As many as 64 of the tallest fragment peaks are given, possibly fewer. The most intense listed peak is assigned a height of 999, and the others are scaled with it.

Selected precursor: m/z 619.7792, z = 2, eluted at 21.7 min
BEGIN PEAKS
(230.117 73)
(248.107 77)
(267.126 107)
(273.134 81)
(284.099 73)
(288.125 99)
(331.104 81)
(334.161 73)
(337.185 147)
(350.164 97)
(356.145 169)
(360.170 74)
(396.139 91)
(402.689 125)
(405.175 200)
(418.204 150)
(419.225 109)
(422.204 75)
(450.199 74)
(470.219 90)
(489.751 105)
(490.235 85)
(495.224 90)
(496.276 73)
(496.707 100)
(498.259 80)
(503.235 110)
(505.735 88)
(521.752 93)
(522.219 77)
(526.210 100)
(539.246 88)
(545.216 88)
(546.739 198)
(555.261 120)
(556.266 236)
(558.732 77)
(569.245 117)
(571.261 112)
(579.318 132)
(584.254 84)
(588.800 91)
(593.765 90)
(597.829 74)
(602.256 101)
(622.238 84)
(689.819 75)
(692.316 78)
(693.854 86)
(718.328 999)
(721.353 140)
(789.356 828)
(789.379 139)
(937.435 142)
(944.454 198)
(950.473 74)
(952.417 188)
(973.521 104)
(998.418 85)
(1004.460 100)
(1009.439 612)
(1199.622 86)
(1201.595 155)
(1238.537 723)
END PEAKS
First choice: AGTGYAYHQDR (confident)
Calculated monoisotopic mass: 1237.5476 Da | Source protein: DNA-directed RNA polymerase subunit beta' (rpoC, P0A8T8) | Protein positions: 1359-1369 | Organism: Escherichia coli | Residues the ladder does not order: G2-T3, Q9-R11
Ion assignments:
b3: 230.117
y3: 418.204
a5: 422.204
b5: 450.199
y8-NH3^2+: 496.707
y9-H2O^2+: 546.739
y4: 555.261
y10^2+: 584.254
y5: 718.328
y6: 789.356
y7: 952.417
y8: 1009.439

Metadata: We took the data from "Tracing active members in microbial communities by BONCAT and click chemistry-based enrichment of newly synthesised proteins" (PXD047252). Species listed for the study: Saccharomyces cerevisiae and Escherichia coli str. K-12 substr. W3110. The sample: extract: newly synthesised protein eluate (amino acid-blocked streptavidin beads). Protein cleavage by trypsin. Instrument of acquisition: Bruker Daltonics timsTOF series.